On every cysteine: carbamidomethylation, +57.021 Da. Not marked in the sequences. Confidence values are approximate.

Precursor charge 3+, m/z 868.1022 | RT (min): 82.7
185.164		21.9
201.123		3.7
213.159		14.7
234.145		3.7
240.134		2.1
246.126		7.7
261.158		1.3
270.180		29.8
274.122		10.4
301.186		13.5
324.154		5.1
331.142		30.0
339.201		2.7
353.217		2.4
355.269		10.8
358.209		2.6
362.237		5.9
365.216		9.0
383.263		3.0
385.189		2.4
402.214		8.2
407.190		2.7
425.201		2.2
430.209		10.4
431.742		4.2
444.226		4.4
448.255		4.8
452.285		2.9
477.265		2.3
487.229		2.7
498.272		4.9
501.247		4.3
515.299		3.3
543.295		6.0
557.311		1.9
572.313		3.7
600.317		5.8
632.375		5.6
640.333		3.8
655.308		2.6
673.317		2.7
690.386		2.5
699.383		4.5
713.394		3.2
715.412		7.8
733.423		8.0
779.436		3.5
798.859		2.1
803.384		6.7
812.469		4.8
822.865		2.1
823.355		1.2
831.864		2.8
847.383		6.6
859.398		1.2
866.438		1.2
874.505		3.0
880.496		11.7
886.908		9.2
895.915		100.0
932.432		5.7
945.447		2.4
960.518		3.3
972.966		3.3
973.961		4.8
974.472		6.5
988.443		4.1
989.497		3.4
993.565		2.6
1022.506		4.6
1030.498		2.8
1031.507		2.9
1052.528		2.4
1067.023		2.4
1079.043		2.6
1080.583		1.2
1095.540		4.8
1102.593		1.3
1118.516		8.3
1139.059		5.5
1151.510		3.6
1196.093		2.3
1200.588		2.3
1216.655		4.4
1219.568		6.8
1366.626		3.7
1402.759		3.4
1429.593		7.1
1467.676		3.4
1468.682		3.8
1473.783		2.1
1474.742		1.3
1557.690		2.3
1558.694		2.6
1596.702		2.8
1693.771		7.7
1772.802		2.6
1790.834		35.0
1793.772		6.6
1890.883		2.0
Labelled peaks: y2+ +SK (234.145) | y3+ +K (362.237) | y4+ +D (477.265) | y5+ +Y (640.333) | y6+ +Y (803.384) | y7+ +E (932.432) | y8+ +W (1118.516) | y9+ +T (1219.568) | y10+ +F (1366.626) | y11+ +T (1467.676) | y12+ +E (1596.702) | y12++ (798.859) | y13+ +P (1693.771) | y13++ (847.383) | y14+ +P (1790.834) | y14++ (895.915) | y15++ +V (945.447) | y16++ +G (973.961) | y17++ +L (1030.498) | b2+ +IV (213.159) | b3+ +G (270.180) | b4+ +I (383.263) | b5+ +C (543.295) | b7+ +LG (713.394) | b8+ +V (812.469) | y14-H2O+ (1772.802) | y14-H2O++ (886.908) | a2+ (185.164) | a4+ (355.269) | a5+ (515.299) | int(IC-CO) (246.126) | int(IC) (274.122) | int(PPE) (324.154) | int(GIC) (331.142) | int(YDK) (407.190) | int(PPET) (425.201) | int(VGIC) (430.209) | int(GICL) (444.226) | int(PPETFT) (673.317) | y11+ iso1 (1468.682)
ID: IVGICLGVPPETFTWEYYDKSK, 0.99
Elemental formula: C122H180N26O35S
Theoretical neutral mass: 2601.2825 Da
Mass error: +0.9 ppm
Explained intensity: 64%
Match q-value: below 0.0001
Measured neutral mass: 2601.285 Da

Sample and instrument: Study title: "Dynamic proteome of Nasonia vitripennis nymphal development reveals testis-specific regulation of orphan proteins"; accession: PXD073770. Derived from Nasonia vitripennis. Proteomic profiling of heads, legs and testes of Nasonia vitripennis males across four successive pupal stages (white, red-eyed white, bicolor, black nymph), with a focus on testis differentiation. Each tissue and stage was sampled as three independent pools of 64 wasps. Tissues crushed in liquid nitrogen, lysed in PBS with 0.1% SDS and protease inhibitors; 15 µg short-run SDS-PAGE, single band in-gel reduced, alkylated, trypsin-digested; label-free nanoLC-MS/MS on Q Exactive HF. Enzymatic digestion was performed using trypsin. MS used: Q Exactive HF.